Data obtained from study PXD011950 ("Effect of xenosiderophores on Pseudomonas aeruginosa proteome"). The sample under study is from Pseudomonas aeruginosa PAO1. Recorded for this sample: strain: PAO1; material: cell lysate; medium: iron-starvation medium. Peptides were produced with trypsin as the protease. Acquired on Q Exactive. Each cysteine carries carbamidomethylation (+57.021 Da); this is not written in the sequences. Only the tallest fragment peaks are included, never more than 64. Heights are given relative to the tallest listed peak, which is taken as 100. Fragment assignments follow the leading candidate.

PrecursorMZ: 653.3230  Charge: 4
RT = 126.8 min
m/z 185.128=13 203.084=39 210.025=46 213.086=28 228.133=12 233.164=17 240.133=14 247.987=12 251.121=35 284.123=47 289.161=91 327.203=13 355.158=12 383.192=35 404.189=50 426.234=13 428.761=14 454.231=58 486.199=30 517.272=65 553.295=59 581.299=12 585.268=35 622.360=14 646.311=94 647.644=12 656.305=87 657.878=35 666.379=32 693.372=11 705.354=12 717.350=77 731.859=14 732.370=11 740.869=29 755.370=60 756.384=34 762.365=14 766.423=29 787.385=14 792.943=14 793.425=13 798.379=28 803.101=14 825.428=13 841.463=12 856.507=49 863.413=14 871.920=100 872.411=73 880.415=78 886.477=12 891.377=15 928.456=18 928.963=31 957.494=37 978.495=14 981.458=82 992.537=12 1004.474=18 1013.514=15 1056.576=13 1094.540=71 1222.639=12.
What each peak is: y2 +NR = 289.16 | y3 +D = 404.19 | y4 +L = 517.27 | y5 +E = 646.31 | y6 +A = 717.35 | y7 +Y = 880.42 | y8 +T = 981.46 | y9 +L = 1094.54 | y10 +K = 1222.64 | y12++ +EE = 740.87 | y13++ +D = 798.38 | y14++ +F = 871.92 | y15++ +I = 928.46 | y17++ +AV = 1013.51 | b2 +MA = 203.08 | b5 +PDA = 486.20 | b6 +V = 585.27 | b7 +A = 656.31 | b8 +V = 755.37 | y12-H2O++ = 731.86 | internal-PD = 213.09 | internal-APD = 284.12 | internal-APDA = 355.16 | internal-PDAV = 383.19 | internal-PDAVA = 454.23 | internal-PDAVAV = 553.30 | y15++ isotope = 928.96
Candidate sequences:
- MAPDAVAVIFDEEKLTYAELDNR (secure)
Mods: none | Chemical formula: C115H180N28O39S | Theoretical neutral mass: 2609.2683 Da | Precursor mass error: -2.1 ppm | Intensity explained: 65% | Backbone bonds with an ion: 17 of 22 | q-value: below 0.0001 | Protein match: PvdJ (pvdJ, Q9I181) | Protein positions: 1547-1569 | Organism: Pseudomonas aeruginosa | Observed mass: 2609.263 Da